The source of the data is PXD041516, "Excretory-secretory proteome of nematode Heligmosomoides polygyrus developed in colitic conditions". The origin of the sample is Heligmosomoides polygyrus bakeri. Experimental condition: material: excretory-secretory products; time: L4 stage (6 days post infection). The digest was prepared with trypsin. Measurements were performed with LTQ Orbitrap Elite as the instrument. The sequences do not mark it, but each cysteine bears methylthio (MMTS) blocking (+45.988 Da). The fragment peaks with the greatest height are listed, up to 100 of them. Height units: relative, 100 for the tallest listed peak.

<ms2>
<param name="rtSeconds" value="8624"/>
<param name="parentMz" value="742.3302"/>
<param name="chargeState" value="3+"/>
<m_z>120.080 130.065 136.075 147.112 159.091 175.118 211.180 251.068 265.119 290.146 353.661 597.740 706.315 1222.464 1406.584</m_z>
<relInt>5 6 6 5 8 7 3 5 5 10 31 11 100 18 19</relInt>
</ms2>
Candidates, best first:
#1 EYLTEHCGGWLAIPFGDDR: 90%
PTMs: only the fixed ones
Elemental formula: C99H141N25O30S2
Monoisotopic mass: 2223.9718 Da
Precursor mass error: -1.3 ppm
Explained intensity: 87%
Cleavages seen: 5 of 18
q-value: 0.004
Species: Heligmosomoides polygyrus
Fragment matches: 175.118 y1 | 290.146 y2 | 706.315 y6 | 353.661 y6^2 | 1222.464 b10 | 1406.584 b12 | 265.119 a2 | 120.080 immonium F | 136.075 immonium Y | 159.091 immonium W